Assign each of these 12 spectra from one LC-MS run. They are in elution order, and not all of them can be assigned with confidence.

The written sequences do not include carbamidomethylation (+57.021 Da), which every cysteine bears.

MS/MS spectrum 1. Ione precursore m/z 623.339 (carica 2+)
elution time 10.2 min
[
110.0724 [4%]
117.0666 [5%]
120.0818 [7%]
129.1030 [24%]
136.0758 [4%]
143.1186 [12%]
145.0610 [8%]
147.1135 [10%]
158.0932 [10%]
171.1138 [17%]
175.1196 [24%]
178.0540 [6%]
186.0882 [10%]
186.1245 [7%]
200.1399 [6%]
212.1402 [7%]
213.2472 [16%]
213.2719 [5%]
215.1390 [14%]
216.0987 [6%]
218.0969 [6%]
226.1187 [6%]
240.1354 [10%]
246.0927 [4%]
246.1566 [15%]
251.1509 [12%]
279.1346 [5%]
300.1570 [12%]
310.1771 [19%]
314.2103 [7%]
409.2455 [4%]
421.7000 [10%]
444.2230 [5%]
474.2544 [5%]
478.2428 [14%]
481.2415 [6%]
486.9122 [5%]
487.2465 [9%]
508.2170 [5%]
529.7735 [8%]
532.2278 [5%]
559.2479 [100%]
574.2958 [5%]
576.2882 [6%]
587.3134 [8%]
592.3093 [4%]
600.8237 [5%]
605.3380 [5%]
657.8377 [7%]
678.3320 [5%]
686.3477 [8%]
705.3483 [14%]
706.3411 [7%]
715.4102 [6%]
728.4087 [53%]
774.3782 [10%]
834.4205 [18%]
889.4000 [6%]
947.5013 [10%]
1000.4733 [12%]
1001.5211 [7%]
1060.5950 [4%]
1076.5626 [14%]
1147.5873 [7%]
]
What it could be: no peptide assigned
Precursor neutral mass: 1244.663 Da

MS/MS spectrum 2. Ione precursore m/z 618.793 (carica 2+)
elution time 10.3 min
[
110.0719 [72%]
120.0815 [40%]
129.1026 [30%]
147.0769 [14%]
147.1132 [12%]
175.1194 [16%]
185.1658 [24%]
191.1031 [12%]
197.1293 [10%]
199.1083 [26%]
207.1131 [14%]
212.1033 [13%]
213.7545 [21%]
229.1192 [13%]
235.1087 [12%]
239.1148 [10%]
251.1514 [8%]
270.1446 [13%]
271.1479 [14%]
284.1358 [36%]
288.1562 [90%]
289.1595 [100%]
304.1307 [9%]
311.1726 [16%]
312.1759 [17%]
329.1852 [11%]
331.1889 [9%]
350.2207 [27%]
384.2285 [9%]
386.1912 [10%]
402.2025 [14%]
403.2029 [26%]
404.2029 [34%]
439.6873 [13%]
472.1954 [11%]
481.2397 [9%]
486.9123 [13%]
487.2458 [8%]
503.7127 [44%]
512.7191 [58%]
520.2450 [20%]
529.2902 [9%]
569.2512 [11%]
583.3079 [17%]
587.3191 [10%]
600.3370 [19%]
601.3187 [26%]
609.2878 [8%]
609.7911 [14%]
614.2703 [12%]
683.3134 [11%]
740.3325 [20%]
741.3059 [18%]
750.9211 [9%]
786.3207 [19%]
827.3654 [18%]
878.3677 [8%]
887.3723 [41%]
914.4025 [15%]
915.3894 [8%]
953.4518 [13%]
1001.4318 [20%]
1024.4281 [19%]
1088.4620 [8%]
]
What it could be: unidentified
Precursor neutral mass: 1235.571 Da
Some peaks fit a peptide that may have been co-isolated: FSSSSGYGGGSSR, charge 2, m/z 618.27; its peaks: y1+ = 175.1194, b2+ = 235.1087, y6+ = 520.2450, y7+ = 683.3134, y8+ = 740.3325, y9+ = 827.3654, y10+ = 914.4025, y11+ = 1001.4318, y12+ = 1088.4620

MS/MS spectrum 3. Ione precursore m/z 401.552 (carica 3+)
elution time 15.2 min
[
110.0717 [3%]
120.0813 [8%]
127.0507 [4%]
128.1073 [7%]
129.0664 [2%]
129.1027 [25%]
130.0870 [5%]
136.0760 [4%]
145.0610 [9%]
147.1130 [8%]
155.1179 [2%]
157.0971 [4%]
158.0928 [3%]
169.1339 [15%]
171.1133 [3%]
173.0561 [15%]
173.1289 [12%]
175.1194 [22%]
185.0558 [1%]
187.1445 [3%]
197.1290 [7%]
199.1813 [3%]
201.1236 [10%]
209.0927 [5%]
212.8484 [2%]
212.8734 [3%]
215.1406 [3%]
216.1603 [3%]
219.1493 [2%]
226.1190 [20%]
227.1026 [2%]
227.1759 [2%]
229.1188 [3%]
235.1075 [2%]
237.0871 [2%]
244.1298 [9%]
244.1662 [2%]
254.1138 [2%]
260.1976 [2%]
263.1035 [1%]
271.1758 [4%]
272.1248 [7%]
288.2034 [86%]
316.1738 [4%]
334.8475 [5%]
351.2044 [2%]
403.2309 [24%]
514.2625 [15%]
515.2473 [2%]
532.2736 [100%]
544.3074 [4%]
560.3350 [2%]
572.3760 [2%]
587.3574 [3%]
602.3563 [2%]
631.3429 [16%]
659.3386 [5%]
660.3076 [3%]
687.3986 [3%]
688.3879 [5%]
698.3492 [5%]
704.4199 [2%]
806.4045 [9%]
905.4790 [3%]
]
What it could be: not identified
Precursor neutral mass: 1201.634 Da

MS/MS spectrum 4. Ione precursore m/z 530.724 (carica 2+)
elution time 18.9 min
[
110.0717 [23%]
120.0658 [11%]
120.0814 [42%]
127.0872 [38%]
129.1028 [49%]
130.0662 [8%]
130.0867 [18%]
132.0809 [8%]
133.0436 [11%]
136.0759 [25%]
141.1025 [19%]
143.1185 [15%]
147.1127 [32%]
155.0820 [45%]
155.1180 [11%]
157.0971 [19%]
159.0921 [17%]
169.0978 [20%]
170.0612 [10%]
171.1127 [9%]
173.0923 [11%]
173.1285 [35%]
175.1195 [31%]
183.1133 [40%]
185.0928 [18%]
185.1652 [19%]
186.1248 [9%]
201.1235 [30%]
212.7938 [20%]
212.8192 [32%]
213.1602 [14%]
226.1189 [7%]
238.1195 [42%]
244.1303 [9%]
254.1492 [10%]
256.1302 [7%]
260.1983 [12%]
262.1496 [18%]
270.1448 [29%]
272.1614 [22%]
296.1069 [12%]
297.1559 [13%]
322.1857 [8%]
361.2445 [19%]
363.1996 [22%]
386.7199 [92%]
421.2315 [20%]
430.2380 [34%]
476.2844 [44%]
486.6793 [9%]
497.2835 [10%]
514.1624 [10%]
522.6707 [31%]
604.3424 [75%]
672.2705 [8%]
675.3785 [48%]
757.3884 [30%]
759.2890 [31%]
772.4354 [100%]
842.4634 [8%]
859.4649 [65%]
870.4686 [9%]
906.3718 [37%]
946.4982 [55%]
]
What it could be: {"GPFSSCYDK": 0.80}
Precursor neutral mass: 1059.433 Da
Labelled peaks: imm(F) = 120.0814, a2+ = 127.0872, y1-H2O+ = 129.1028, y1-NH3+ = 130.0867, imm(C(cam)) = 133.0436, imm(Y) = 136.0759, y1+ = 147.1127, b2+ = 155.0820, y2-H2O+ = 244.1303, y5+ = 672.2705, y6+ = 759.2890, y7+ = 906.3718
Likely also present: LSSPAQLTSR, charge 2, m/z 530.29; its peaks: y1+ = 175.1195, b2+ = 201.1235, y2+ = 262.1496, y3+ = 363.1996, y4+ = 476.2844, y5+ = 604.3424, y6+ = 675.3785, y7+ = 772.4354, y8+ = 859.4649, y9+ = 946.4982

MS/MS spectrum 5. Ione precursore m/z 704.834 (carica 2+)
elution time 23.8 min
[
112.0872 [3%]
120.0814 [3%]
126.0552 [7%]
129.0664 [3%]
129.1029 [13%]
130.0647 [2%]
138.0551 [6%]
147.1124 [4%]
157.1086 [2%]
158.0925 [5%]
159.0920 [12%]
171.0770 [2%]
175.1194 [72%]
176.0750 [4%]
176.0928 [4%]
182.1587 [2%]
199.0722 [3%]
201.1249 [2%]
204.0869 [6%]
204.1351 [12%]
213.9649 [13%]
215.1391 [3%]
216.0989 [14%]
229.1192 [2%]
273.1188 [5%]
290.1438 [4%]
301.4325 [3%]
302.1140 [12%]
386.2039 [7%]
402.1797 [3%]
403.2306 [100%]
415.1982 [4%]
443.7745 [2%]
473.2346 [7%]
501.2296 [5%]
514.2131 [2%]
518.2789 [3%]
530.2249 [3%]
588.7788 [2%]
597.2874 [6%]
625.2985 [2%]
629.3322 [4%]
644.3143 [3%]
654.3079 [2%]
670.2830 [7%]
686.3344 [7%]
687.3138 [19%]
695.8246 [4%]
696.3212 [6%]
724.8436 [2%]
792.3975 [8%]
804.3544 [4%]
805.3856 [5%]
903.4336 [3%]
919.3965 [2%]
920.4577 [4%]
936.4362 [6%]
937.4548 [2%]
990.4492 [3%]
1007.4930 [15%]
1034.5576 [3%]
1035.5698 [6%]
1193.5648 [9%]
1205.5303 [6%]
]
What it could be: not identified
Precursor neutral mass: 1407.653 Da

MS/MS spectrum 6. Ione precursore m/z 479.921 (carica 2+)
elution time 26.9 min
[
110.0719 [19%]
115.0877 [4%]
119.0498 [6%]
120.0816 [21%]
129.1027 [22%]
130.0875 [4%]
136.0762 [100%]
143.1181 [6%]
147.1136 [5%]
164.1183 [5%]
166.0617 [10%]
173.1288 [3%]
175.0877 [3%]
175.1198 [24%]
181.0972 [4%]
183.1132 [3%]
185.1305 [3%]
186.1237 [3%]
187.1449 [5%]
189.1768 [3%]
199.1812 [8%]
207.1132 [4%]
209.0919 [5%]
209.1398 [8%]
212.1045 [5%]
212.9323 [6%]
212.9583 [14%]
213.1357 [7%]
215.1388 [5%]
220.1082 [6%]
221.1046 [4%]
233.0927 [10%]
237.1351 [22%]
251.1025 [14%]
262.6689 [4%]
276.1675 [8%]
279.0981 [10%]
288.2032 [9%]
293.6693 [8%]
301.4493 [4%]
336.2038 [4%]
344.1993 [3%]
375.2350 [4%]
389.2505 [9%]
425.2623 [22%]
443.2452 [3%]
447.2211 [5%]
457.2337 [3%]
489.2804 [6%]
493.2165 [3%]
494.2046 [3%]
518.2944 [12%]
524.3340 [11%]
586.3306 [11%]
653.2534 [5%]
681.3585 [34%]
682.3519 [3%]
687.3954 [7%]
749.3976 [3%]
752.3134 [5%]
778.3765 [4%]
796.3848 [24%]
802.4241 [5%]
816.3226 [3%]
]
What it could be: not identified
Precursor neutral mass: 957.827 Da
Some peaks fit a peptide that may have been co-isolated: VHVGDEDYVHLR, charge 3, m/z 480.24; its peaks: y1+ = 175.1198, b2+ = 237.1351, y2+ = 288.2032, b3+ = 336.2038, y3+ = 425.2623, y4+ = 524.3340, y5+ = 687.3954, y6+ = 802.4241

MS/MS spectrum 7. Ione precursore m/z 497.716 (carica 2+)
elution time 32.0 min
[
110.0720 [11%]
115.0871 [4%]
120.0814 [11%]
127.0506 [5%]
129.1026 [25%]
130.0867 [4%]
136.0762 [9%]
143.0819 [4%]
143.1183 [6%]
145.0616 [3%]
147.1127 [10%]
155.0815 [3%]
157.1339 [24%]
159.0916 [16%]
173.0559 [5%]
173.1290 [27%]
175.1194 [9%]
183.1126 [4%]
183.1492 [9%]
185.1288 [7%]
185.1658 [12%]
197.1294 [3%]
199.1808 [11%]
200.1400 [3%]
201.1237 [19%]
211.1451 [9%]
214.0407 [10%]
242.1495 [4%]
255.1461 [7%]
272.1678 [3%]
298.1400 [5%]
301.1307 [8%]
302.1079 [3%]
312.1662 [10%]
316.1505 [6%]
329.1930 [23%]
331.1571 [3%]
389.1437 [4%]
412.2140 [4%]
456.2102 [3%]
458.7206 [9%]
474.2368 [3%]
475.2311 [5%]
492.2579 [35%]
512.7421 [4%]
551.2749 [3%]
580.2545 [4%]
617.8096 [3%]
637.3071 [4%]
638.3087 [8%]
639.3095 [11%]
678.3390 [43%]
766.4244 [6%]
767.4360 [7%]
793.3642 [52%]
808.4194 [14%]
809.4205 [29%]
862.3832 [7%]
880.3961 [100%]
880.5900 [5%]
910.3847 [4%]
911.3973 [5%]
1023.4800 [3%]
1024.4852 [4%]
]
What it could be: not identified
Precursor neutral mass: 993.417 Da
Some peaks fit a peptide that may have been co-isolated: ISDWYGPR, charge 2, m/z 497.24; its peaks: y1+ = 175.1194, b2+ = 201.1237, b3+ = 316.1505, y3+ = 329.1930, y4+ = 492.2579, y5+ = 678.3390, y6+ = 793.3642, y7+ = 880.3961

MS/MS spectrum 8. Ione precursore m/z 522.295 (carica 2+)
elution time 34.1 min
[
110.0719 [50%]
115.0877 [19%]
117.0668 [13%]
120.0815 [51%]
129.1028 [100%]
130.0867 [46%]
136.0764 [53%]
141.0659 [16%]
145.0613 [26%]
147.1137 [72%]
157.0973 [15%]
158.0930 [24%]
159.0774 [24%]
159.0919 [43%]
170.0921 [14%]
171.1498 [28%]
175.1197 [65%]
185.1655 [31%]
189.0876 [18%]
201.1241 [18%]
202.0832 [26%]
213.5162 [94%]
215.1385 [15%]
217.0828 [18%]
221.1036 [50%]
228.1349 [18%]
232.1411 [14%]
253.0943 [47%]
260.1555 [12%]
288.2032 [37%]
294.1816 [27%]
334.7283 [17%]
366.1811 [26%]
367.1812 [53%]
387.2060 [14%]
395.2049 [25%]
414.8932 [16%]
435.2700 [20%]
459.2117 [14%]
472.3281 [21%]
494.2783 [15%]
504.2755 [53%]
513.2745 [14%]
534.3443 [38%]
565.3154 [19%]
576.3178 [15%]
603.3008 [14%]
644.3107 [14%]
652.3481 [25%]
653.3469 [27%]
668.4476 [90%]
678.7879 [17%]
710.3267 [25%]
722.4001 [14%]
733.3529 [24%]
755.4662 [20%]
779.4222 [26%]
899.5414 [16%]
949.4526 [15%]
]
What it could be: unidentified
Precursor neutral mass: 1042.575 Da

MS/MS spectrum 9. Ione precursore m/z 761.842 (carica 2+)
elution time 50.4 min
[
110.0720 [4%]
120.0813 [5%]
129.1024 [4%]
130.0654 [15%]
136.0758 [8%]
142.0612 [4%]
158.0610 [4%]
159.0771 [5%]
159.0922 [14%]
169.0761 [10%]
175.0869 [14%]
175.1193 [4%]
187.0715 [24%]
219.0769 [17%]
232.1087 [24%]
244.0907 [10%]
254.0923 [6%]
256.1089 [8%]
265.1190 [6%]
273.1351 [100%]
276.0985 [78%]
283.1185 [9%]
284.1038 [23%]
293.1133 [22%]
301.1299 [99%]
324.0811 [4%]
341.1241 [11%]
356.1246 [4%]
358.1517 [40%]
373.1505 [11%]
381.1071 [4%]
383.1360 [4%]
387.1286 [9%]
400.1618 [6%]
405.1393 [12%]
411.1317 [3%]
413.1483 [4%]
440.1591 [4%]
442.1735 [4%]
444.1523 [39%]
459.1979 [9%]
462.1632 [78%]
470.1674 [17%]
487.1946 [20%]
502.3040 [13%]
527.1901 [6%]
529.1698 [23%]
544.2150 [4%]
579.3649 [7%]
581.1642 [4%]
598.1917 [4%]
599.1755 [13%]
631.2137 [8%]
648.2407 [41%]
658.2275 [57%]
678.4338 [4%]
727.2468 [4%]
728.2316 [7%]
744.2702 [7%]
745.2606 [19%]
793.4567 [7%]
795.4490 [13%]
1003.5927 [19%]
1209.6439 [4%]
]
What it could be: no reliable match
Precursor neutral mass: 1521.669 Da

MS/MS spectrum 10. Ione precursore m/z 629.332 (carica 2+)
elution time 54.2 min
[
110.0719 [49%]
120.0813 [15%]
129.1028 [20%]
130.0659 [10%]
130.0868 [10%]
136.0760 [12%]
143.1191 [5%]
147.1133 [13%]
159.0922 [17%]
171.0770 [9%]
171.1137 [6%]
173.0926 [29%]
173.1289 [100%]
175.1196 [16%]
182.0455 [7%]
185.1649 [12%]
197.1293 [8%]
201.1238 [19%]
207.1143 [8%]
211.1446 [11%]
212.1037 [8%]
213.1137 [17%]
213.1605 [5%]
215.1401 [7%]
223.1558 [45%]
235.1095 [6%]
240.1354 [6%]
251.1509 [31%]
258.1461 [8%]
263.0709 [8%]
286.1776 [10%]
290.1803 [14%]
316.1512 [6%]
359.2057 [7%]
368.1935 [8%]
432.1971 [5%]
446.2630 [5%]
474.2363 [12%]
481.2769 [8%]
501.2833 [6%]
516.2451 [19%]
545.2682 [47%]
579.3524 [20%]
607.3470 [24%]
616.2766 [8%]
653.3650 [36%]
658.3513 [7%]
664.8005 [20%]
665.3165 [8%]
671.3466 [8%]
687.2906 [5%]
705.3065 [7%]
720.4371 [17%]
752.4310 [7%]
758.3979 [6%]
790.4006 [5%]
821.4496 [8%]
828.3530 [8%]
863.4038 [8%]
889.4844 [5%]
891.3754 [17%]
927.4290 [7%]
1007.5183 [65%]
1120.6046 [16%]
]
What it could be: {"HIGEGISEFLR": 0.70}
Precursor neutral mass: 1256.649 Da
Labelled peaks: imm(H) = 110.0719, imm(F) = 120.0813, y1+ = 175.1196, a2+ = 223.1558, internal GIS-H2O = 240.1354, b2+ = 251.1509, internal GIS = 258.1461, y7+ = 821.4496, y9+ = 1007.5183, y10+ = 1120.6046

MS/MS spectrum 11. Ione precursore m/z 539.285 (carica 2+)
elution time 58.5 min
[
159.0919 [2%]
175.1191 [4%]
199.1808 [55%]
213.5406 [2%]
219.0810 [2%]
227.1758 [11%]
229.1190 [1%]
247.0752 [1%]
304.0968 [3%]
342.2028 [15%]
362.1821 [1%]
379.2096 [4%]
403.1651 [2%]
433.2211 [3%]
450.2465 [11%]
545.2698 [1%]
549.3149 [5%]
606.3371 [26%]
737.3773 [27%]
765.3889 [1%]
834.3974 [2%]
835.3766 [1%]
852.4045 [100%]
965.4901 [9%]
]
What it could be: unassigned
Precursor neutral mass: 1076.555 Da
Some peaks fit a peptide that may have been co-isolated: LIDMGVAGFR, charge 2, m/z 539.79; its peaks: y1+ = 175.1191, b2+ = 227.1758, b3+ = 342.2028, y3+ = 379.2096, y4+ = 450.2465, y5+ = 549.3149, y6+ = 606.3371, y7+ = 737.3773, y8+ = 852.4045, y9+ = 965.4901

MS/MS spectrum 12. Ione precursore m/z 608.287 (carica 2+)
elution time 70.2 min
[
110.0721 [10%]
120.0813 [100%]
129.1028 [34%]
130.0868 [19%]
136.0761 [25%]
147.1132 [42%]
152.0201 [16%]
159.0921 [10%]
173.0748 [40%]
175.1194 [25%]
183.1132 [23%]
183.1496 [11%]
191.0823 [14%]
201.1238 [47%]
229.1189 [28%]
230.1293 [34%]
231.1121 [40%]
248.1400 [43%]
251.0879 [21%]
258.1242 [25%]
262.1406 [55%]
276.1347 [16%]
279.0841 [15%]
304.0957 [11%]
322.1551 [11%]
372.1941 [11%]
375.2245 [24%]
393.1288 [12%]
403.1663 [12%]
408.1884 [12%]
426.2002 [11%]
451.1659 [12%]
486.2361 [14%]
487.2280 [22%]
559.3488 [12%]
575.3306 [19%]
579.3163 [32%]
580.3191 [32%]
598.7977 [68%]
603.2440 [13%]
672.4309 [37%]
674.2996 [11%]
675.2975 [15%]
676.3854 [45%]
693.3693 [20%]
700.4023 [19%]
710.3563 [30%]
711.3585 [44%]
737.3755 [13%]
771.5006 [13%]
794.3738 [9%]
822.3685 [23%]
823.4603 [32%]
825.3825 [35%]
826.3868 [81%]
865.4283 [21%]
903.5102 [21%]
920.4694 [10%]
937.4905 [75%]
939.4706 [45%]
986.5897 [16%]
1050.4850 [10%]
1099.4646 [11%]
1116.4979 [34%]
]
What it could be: {"EVMTHINEDK": 0.60}
Precursor neutral mass: 1214.559 Da
Labelled peaks: imm(H) = 110.0721, y1-H2O+ = 129.1028, y1-NH3+ = 130.0868, y1+ = 147.1132, a2+ = 201.1238, b2+ = 229.1189, y2+ = 262.1406, b6+ = 711.3585
Likely also present: EVNTVLADIIK, charge 2, m/z 607.85; its peaks: y5+ = 559.3488, y6+ = 672.4309, y7+ = 771.5006, y9+ = 986.5897

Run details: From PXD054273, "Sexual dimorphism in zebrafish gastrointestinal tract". Origin (species): Danio rerio. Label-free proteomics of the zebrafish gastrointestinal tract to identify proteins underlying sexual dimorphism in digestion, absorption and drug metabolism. Conditions of this sample: material: gastrointestinal tract. Digested with trypsin. Spectra were recorded on Q Exactive HF using HCD fragmentation.